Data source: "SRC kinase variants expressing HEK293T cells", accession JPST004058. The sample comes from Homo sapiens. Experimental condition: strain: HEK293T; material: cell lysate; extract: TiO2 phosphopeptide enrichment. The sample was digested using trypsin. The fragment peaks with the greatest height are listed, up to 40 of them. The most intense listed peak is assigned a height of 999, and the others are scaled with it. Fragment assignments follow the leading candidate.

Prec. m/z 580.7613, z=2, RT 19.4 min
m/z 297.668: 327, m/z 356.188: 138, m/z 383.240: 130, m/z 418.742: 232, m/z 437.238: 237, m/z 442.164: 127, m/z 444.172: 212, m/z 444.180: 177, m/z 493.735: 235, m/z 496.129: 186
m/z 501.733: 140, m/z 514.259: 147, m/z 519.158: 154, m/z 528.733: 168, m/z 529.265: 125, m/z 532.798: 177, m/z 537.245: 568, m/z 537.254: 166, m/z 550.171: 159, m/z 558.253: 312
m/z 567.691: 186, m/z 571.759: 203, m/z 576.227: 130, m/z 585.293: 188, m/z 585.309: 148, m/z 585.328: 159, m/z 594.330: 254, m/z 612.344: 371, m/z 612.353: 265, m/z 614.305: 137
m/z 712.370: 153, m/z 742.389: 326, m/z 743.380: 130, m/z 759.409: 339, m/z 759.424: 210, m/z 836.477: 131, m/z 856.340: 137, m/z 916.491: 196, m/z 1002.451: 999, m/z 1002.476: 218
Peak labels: 383.240 -> y3, 612.344 -> y5, 759.409 -> y6, 1002.451 -> y7, 501.733 -> y7²⁺, 537.245 -> y8²⁺, 594.330 -> y5-H2O, 297.668 -> y5-H2O²⁺, 742.389 -> y6-NH3, 528.733 -> y8-NH3²⁺, 571.759 -> p-H2O²⁺
Assignment: SAY[Phospho]FQTHVK (very strong)
Mods: phosphorylation on Y3
Elemental formula: C50H74N13O17P
Explained intensity: 43%
Bond coverage: 5 of 8
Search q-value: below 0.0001
Protein match: Zinc finger protein 592 (ZNF592, Q92610)
Protein's organism: Homo sapiens
Precursor neutral mass: 1159.508 Da
Residues the ladder does not order: Q5-T6, H7-K9